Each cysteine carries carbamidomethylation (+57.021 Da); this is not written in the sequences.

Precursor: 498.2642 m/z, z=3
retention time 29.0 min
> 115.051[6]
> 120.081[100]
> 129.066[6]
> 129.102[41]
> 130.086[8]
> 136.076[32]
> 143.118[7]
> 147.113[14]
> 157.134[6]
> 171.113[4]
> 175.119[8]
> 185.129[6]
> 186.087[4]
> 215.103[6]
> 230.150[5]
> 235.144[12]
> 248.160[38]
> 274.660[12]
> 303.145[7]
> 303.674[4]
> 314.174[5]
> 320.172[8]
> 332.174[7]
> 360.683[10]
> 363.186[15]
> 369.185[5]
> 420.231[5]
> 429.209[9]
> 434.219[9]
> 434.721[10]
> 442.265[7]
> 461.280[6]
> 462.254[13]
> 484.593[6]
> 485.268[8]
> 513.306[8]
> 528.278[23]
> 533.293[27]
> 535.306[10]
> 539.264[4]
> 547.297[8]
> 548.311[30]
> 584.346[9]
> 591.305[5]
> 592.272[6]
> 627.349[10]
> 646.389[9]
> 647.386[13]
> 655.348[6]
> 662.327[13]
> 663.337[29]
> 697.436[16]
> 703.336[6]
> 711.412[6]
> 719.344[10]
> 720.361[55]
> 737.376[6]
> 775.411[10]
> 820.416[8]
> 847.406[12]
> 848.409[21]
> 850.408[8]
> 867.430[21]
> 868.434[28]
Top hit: (+42.01)-AAKDVVFGDSARSK, probability 0.95
Modified residues: acetylation on the N-terminus | Elemental formula: C64H105N19O22 | Calculated mass: 1491.7682 Da | Error: +1.7 ppm | Bond coverage: 7 of 13 | Order not shown by the fragments: A1-D4, A11-S13
Fragment matches: imm(F) at 120.081 | y1-H2O at 129.102 | y1-NH3 at 130.086 | y1 at 147.113 | y5++ at 274.660 | y6++ at 332.174 | y7++ at 360.683 | y8++ at 434.219 | y8++ 13C at 434.721 | int(KDVV) at 442.265 | y4 at 461.280 | y10++ at 533.293 | y5 at 548.311 | y6 at 663.337 | y7-NH3 at 703.336 | y7 at 720.361 | y8-NH3 at 850.408 | y8 at 867.430

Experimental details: Sample organism: Burkholderia sp. H5.7(2011). Recorded for this sample: strain: SRS-46; genome: SAMN08567954; material: cells; treatment: uranyl nitrate; dose: 1000 µM uranium; time: 1 day; medium: 4 M medium with 0.04% yeast extract. Protein cleavage by trypsin. The measurements were made on Q Exactive.